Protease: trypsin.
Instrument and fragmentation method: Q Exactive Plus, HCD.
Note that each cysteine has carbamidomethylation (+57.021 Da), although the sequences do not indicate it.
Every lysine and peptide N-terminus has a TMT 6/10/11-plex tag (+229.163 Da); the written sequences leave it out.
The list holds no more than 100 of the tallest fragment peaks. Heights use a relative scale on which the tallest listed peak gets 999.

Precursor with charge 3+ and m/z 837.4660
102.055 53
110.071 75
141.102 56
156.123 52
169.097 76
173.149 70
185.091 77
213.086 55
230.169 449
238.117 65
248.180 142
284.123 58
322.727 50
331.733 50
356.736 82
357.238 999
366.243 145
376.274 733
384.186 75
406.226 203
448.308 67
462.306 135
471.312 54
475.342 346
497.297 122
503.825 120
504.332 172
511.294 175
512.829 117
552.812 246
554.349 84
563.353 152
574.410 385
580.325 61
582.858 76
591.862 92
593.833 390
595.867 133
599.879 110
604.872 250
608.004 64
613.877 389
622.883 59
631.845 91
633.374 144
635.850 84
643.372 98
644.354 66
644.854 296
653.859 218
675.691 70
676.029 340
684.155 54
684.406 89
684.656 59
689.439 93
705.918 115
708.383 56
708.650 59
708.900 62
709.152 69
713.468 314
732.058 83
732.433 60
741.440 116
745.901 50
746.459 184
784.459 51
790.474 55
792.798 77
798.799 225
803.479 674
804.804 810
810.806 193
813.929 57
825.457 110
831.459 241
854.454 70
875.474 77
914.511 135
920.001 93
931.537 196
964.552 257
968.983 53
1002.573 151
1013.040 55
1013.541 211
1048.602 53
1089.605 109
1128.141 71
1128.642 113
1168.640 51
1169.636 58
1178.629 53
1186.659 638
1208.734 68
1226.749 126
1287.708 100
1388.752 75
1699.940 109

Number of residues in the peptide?
Residues: 18.

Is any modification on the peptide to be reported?
Yes, the peptide has phosphorylation on S3.

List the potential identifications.
1. GKS(ph)PLTTTPSAQGGDVVK, 0.99

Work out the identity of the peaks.
b(3)-H3PO4++ at 357.24 | precursor-H3PO4+++ at 804.80 | y(1) at 376.27 | y(6) at 803.48 | y(10) at 1186.66 | cleaved tag at 230.17 | y(10)++ at 593.83 | b(8)-H3PO4++ at 613.88 | y(3) at 574.41 | y(2) at 475.34 | b(3)-H3PO4 at 713.47 | b(6)-H2O++ at 552.81 | precursor-H2O+++ at 831.46 | b(8)-H2O++ at 653.86 | b(3)++ at 406.23 | y(7) at 931.54 | y(5) at 746.46 | b(5)++ at 511.29 | b(7)-H3PO4++ at 563.35 | y(8) at 1002.57 | b(5)-H3PO4++ at 462.31 | y(7)-NH3 at 914.51 | b(8)-H3PO4 at 1226.75 | b(6)-H3PO4++ at 512.83 | b(11)-H3PO4++ at 741.44 | b(10)-H3PO4++ at 705.92 | y(15) at 1699.94 | y(9) at 1089.61 | y(11) at 1287.71 | b(15)-H3PO4++ at 920.00 | y(4) at 689.44 | int PS at 185.09 | int PSAQ at 384.19 | y(12) at 1388.75 | b(12)++ at 854.45 | y(11)++ at 644.35 | y(10)-NH3 at 1169.64 | b(15)++ at 968.98 | y(10)-H2O at 1168.64 | b(10)-H2O++ at 745.90 | b(2)++ at 322.73